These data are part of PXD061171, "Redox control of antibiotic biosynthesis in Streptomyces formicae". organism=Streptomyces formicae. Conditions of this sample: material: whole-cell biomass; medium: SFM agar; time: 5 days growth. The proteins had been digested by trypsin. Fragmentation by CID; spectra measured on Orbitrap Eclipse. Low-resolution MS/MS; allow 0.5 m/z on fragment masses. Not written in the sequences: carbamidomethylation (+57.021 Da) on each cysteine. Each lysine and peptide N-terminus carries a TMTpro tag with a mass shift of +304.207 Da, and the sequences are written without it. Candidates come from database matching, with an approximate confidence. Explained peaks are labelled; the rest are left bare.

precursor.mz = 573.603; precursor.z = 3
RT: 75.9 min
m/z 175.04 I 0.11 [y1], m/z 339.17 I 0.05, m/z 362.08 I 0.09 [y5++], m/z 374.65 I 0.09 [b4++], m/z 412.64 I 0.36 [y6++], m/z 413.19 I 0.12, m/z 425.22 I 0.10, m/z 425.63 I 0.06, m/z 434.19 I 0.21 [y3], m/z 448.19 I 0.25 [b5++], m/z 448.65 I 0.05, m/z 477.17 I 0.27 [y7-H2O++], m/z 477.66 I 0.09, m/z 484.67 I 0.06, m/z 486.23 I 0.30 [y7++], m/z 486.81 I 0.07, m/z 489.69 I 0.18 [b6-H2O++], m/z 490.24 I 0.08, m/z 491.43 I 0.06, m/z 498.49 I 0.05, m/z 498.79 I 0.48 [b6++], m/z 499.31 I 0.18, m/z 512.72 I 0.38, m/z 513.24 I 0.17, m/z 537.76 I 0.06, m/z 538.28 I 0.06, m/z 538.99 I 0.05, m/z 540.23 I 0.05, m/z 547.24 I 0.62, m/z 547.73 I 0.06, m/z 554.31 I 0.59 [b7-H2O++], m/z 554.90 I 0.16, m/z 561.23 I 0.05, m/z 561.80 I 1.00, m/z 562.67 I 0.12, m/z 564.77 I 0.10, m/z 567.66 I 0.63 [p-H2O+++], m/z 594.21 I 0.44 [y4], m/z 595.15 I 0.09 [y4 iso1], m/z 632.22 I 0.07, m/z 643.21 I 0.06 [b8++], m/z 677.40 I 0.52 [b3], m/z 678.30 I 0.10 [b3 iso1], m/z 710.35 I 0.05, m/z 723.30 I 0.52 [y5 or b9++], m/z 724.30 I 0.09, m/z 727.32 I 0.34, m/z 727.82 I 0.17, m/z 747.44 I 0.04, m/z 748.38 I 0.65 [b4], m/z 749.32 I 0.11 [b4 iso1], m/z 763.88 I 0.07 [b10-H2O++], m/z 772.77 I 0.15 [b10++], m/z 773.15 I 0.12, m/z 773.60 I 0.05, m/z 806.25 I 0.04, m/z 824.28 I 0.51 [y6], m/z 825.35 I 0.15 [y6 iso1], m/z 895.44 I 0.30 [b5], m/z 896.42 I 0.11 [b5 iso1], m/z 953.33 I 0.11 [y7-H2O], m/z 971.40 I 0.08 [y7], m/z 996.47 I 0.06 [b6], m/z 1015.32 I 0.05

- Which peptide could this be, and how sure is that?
  WADAFTECCVR (prob. 99%)

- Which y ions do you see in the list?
  y1, y3, y4, y5, y6 and y7.

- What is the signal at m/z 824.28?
  That's y6 at m/z 824.28, in other words the last 6 residues (TECCVR), charge 1+.

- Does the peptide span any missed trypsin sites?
  No, none.